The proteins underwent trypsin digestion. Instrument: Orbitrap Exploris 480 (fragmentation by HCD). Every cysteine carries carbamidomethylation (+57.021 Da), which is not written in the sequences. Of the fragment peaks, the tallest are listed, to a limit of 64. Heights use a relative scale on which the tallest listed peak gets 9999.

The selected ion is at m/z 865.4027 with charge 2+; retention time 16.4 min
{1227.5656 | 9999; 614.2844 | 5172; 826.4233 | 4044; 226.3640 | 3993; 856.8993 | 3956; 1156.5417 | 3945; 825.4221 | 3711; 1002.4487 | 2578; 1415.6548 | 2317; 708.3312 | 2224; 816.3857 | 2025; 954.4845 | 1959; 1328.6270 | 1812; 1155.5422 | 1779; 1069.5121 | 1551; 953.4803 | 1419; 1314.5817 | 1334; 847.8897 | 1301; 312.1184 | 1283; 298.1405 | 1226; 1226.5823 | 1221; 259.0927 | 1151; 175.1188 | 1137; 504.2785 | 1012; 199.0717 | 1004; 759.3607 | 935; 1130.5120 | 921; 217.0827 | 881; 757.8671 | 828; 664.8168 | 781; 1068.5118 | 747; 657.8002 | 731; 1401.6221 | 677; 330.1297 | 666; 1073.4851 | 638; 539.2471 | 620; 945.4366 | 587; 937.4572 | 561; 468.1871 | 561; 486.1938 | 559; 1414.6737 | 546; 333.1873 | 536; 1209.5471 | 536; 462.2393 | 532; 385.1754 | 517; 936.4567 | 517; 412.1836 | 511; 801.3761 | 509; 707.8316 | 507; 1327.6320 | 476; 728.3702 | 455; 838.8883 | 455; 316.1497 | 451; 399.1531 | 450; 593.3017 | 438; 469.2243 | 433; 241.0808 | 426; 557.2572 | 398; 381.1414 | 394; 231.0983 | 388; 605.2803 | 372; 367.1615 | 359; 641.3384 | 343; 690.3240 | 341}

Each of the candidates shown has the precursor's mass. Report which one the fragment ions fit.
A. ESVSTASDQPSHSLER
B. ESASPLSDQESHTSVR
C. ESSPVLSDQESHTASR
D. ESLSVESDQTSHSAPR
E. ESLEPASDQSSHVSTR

ESVSTASDQPSHSLER, choice A.

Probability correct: 99%
Annotated peaks: y(1)+ +R = 175.1188; y(4)+ +SLE = 504.2785; y(5)+ +H = 641.3384; y(6)+ +S = 728.3702; y(7)+ +P = 825.4221; y(8)+ +Q = 953.4803; y(9)+ +D = 1068.5118; y(10)+ +S = 1155.5422; y(11)+ +A = 1226.5823; y(12)+ +T = 1327.6320; y(13)+ +S = 1414.6737; y(13)++ = 707.8316; b(2)+ +ES = 217.0827; b(3)+ +V = 316.1497; b(10)+ = 1002.4487; y(8)-NH3+ = 936.4567; y(11)-NH3+ = 1209.5471; y(11)-NH3++ = 605.2803; b(2)-H2O+ = 199.0717; b(3)-H2O+ = 298.1405; b(4)-H2O+ = 385.1754; b(6)-H2O+ = 557.2572; precursor-NH3++ = 856.8993; y(8)-NH3+ isotope = 937.4572